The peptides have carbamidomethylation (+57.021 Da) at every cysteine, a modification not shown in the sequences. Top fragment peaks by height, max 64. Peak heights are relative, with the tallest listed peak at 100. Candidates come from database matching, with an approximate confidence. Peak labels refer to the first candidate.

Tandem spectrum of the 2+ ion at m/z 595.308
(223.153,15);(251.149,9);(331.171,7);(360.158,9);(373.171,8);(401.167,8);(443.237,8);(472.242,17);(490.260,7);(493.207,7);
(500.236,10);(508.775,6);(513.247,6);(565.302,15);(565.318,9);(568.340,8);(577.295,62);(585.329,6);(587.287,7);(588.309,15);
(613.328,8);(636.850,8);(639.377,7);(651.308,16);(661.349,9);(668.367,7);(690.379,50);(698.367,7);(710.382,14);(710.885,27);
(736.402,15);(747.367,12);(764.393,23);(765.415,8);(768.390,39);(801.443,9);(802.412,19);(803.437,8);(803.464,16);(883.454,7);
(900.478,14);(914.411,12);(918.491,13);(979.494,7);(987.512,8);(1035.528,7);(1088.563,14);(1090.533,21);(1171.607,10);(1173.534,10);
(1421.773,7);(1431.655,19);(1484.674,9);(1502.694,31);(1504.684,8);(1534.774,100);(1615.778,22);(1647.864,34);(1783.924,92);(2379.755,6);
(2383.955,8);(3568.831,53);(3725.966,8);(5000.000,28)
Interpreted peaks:
* 490.260 = y4
* 577.295 = y5 +S
* 690.379 = y6 +I
* 803.464 = y7 +L
* 918.491 = y8 +D
* 1090.533 = y10 +GD
* 500.236 = b5
* 900.478 = b9
* 472.242 = a5
* 401.167 = internal GDDL
Best candidate: VGDDLISSIDR (high, 99%)
Mods: none
Monoisotopic mass: 1188.5986 Da
Bonds covered: 7 of 10
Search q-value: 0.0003
Order not fixed by the main ion series: G2-D3, S8-I9, D10-R11

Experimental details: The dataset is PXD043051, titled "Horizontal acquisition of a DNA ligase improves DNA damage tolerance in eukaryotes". The sample material stems from Adineta vaga. Conditions of this sample: material: whole animal soluble protein extract. The proteins were cleaved with trypsin. MS/MS acquired on timsTOF Pro.